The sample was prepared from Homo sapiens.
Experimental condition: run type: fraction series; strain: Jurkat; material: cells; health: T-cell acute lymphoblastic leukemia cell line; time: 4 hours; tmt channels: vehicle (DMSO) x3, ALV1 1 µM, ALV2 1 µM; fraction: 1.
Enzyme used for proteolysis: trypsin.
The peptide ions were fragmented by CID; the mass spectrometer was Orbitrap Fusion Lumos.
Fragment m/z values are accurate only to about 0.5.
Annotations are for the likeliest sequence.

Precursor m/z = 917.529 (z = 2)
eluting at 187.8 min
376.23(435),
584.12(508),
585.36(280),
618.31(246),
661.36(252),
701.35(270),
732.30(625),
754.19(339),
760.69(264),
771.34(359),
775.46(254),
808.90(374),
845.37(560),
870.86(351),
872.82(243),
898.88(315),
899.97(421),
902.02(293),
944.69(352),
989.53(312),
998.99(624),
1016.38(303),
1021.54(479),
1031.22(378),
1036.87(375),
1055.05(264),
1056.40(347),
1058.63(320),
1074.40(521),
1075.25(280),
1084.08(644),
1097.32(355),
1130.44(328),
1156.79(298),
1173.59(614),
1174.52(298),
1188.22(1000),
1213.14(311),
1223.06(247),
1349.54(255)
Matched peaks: y1 = 376.23, y7 = 989.53, y9 = 1173.59, b4 = 661.36, b5 = 732.30, b6 = 845.37, y9 13C = 1174.52
Top hit: (+229.16)-NSMVALVENLASK(+229.16), highly likely
Modifications: a TMT 6/10/11-plex tag on the N-terminus and a TMT 6/10/11-plex tag on K13; Molecular formula: C74[13C]8H142N18[15N]2O24S; Backbone bonds with an ion: 4 of 12; Protein: Unconventional myosin-Ig (MYO1G, B0I1T2); Protein positions: 582-594; Protein's organism: Homo sapiens; Observed mass: 1833.043 Da